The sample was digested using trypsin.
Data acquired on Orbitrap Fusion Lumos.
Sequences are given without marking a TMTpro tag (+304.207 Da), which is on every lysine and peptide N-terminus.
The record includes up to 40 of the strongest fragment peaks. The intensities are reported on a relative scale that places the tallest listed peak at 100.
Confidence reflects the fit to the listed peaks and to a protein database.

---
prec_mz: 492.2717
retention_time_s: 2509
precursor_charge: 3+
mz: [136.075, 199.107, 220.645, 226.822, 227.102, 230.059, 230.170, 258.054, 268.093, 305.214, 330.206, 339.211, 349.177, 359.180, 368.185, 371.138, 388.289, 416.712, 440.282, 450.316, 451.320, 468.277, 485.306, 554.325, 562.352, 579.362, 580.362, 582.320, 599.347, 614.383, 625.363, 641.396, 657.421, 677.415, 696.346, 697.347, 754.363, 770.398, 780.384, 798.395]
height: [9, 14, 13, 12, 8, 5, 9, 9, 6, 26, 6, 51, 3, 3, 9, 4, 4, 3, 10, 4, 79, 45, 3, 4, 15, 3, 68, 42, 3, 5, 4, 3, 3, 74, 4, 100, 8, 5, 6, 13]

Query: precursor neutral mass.
The neutral mass is 1473.793 Da, from (m/z − 1.00728) × 3.

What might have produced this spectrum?
YNDTPEK (prob. 99%)

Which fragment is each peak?
  697.347 b3
  451.320 y1
  677.415 y3
  580.362 y2
  339.211 y3++
  468.277 b1
  582.320 b2
  305.214 whole tag
  562.352 y2-H2O
  199.107 internal TP
  798.395 b4
  440.282 a1
  136.075 Y immonium
  227.102 internal PE
  780.384 b4-H2O
  330.206 y3-H2O++
  770.398 a4
  554.325 a2